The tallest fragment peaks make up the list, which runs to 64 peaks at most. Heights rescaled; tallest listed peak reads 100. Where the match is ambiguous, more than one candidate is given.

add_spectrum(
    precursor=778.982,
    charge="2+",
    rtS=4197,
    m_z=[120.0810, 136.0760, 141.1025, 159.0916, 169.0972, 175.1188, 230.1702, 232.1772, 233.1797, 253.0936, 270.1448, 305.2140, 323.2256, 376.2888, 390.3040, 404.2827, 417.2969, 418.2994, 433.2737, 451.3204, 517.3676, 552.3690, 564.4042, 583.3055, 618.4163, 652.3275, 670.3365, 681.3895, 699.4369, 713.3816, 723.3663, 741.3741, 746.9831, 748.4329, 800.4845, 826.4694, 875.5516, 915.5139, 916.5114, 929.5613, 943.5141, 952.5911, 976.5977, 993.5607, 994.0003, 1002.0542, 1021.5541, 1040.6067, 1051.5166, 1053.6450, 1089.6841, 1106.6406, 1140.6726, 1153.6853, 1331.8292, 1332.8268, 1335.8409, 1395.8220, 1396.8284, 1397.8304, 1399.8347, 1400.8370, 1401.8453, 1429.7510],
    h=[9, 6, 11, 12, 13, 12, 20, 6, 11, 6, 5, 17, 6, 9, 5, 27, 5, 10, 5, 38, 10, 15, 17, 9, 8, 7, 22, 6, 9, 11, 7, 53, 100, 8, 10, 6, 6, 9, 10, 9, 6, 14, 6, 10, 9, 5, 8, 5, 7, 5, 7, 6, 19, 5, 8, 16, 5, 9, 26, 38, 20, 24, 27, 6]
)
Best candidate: [TMTpro]-VLTIM[Oxidation]DIK[TMTpro], 0.99
Elemental formula: C58[13C]14H127N11[15N]4O19S
Calculated mass: 1555.9504 Da
Explained intensity: 33%
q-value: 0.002
Neutral mass: 1555.949 Da
Order not fixed by the main ion series: M5-D6
Annotation: 451.32 y1 +K[TMTpro]; 564.40 y2 +I; 826.47 y4 +M[Oxidation]D; 1040.61 y6 +TI; 1153.69 y7 +L; 404.28 b1 +[TMTpro]-V; 517.37 b2 +L; 618.42 b3 +T; 993.56 b6 +IM[Oxidation]D; 1106.64 b7 +I; 875.55 y5-CH4SO; 976.60 y6-CH4SO; 1089.68 y7-CH4SO; 929.56 b6-CH4SO; 376.29 a1; 746.98 precursor-CH4SO 2+; 305.21 cleaved tag

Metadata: The sample originates from Mus musculus. Sample conditions: extract: streptavidin-enriched biotinylated proteins; fraction: fraction 10. The enzyme used for digestion was trypsin. Peptide fragmentation: HCD.